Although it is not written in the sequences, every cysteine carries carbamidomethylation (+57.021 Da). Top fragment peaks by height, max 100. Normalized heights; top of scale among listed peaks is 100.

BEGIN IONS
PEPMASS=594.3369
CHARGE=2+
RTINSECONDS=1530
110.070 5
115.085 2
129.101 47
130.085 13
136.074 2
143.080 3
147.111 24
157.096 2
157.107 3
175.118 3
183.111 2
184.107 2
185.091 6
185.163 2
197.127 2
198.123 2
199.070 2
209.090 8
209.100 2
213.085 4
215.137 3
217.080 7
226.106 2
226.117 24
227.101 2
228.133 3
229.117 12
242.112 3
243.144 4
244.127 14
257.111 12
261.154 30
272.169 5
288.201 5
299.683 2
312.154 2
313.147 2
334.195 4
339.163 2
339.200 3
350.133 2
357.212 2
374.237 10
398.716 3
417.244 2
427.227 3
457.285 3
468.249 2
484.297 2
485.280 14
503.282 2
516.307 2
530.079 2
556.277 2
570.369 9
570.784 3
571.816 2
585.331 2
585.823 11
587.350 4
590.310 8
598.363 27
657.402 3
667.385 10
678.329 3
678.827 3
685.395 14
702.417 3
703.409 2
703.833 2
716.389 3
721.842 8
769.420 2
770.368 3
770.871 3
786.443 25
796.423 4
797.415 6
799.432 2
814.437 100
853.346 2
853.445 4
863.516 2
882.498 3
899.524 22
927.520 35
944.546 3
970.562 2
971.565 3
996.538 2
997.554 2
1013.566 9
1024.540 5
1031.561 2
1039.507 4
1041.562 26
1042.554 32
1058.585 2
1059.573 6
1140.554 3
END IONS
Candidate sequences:
1) RNTLISELNK (near certain, 99%)
Modified residues: none | Mass error: -6.5 ppm | Share of listed intensity explained: 67% | Backbone bonds with an ion: 7 of 9 | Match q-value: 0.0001 | Precursor neutral mass: 1186.659 Da
Assigned peaks: b7 814.437; y1-H2O 129.101; b8 927.520; y2 261.154; b5 598.363; b9 1041.562; a7 786.443; y1 147.111; a8 899.524; b6 685.395; y2-NH3 244.127; b4 485.280; y1-NH3 130.085; precursor-NH3^2 585.823; y3 374.237; b6-H2O 667.385; a5 570.369; a9 1013.566; y5 590.310; int SE 217.080; b7-NH3 797.415; b9-NH3 1024.540; b7-H2O 796.423; b6-H2O^2 334.195; y2-H2O 243.144; int LN 228.133; a4 457.285; int TL 215.137; a6 657.402; b7-H2O^2 398.716; precursor-H2O^2 585.331; y9 1031.561; y3-NH3 357.212; int TL-H2O 197.127; b5^2 299.683; int SE-H2O 199.070; b4-NH3 468.249; y4 503.282
Likely co-fragmented peptide: AAVPSGASTGEHEAVELR (3+), giving b2 143.080; y1 175.118; y2 288.201; b4 339.200; y3 417.244; y4 516.307; y5 587.350; y6 716.389; y7 853.445; y9 1039.507; y10 1140.554

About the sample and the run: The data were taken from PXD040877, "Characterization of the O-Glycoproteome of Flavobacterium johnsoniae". The sample was obtained from Flavobacterium johnsoniae UW101. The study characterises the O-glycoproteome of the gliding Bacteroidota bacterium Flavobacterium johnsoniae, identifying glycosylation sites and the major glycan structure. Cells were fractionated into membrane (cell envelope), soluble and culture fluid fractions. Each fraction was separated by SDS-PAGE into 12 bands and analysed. The sample: strain: UW101; material: soluble fraction; extract: SDS-PAGE gel bands, trypsin digest. Digestion protease: trypsin. Recorded on Orbitrap Fusion Lumos.